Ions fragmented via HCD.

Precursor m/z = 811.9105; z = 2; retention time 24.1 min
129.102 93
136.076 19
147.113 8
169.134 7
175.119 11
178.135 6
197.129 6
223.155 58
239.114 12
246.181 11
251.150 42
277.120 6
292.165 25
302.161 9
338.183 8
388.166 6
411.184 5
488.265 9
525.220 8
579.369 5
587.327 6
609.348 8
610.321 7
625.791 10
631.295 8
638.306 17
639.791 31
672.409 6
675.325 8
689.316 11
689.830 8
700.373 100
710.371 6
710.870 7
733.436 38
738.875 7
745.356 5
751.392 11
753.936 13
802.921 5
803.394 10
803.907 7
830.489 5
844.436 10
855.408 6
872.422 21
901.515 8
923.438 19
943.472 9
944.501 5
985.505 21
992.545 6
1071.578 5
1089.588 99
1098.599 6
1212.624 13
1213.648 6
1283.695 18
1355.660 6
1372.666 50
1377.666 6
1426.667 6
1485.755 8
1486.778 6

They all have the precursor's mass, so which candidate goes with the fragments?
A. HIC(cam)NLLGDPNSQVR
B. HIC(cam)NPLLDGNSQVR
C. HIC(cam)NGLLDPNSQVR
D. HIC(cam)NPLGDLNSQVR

Candidate A, HIC(cam)NLLGDPNSQVR.

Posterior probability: 99%
Labelled peaks: y1 175.119, y6 700.373, y8 872.422, y9 985.505, y10 1098.599, y11 1212.624, y12 1372.666, y13 1485.755, b2 251.150, b3 411.184, b4 525.220, b5 638.306, b6 751.392, b8 923.438, b12++ 675.325, y8-NH3 855.408, a2 223.155, prec-NH3++ 803.394, int IC(cam)N 388.166